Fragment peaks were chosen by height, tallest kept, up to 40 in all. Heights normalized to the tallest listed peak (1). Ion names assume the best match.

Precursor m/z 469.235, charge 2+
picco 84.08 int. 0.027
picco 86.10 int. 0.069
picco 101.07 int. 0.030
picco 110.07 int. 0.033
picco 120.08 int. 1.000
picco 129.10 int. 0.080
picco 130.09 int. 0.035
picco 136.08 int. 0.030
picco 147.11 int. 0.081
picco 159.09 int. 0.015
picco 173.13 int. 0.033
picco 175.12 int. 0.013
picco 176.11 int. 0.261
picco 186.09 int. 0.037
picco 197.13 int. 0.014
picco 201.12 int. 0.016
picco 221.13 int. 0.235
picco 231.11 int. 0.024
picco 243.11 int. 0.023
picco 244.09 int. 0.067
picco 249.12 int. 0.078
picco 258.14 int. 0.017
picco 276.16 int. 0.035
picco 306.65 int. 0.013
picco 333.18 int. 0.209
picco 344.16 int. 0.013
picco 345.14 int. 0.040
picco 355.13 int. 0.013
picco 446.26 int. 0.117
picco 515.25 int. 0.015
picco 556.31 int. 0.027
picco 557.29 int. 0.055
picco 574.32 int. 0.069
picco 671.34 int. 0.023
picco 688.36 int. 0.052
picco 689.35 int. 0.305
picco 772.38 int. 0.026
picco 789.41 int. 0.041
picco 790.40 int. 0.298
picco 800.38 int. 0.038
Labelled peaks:
84.08,immonium K-NH3
86.10,immonium L/I
101.07,immonium Q
120.08,immonium F
129.10,y1-H2O
130.09,y1-NH3
147.11,y1
221.13,a2
231.11,b2-H2O
244.09,int(N(deam)Q)
249.12,b2
258.14,y2-H2O
276.16,y2
333.18,y3
345.14,int(TN(deam)Q)
446.26,y4
556.31,y5-H2O
557.29,y5-NH3
574.32,y5
671.34,y6-H2O
689.35,y6
772.38,y7-H2O
790.40,y7
Putative peptide: FTN(deam)QIGEK [99%]
Modifications: deamidation on N3 | Formula: C41H64N10O15 | Intensity explained: 82% | Bonds covered: 7 of 7 | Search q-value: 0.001 | Precursor neutral mass: 936.455 Da | Order not fixed by the main ion series: none

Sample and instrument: Sample: Prevotella intermedia ATCC 25611 = DSM 20706. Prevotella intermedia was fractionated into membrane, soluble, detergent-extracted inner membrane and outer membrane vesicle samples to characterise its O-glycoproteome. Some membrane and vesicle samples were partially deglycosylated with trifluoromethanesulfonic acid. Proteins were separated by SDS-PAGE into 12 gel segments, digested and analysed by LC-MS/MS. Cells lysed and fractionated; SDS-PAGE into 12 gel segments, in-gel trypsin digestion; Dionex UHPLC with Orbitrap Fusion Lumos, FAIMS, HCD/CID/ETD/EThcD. Recorded for this sample: strain: ATCC 25611. The peptides come from proteins digested with trypsin. Recorded on Orbitrap Fusion Lumos.